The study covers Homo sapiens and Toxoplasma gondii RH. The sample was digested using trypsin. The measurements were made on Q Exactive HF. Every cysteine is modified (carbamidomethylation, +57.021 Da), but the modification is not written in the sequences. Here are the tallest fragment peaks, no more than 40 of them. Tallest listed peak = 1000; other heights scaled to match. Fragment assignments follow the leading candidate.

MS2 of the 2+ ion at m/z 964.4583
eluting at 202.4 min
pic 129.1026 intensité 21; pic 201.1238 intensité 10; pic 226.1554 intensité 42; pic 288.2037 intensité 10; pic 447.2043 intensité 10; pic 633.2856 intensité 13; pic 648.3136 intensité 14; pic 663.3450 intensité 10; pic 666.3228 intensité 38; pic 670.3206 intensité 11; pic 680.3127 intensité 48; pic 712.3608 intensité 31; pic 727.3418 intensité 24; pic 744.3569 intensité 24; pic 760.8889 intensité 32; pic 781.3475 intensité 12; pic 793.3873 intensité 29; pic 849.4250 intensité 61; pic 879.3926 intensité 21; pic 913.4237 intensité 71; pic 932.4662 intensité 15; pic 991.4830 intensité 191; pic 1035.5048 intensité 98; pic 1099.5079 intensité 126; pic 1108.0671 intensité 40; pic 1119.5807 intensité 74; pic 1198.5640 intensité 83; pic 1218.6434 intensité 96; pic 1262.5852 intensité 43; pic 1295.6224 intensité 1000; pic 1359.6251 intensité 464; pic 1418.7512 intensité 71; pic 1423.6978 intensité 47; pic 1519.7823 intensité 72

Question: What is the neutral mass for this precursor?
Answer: Neutral mass = 2 × (m/z − 1.00728) = 1926.902 Da.

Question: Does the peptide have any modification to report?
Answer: Yes, as follows: oxidation on M11.

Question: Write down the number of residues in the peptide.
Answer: The peptide has 14 residues.

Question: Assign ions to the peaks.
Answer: 288.2037: y2 +LR, 727.3418: y5 +YM(+15.99)E, 913.4237: y6 +W, 1099.5079: y7 +W, 1262.5852: y8 +Y, 1359.6251: y9 +P, 680.3127: y9++, 744.3569: y10++ +K, 663.3450: y5-CH4SO, 849.4250: y6-CH4SO, 1035.5048: y7-CH4SO, 1198.5640: y8-CH4SO, 1295.6224: y9-CH4SO, 648.3136: y9-CH4SO++, 712.3608: y10-CH4SO++, 201.1238: a2, 447.2043: int PYW, 633.2856: int PYWW

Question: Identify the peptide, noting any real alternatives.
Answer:
1) DLDPKPYWWYM(+15.99)ELR | high, 99%
Likely co-fragmented peptide: FAIQTDPNSNDGLVTVVKPIDFETNR/3 at m/z 964.16, with 666.3228: y5, 781.3475: y6, 991.4830: y8, 1119.5807: y9, 1218.6434: y10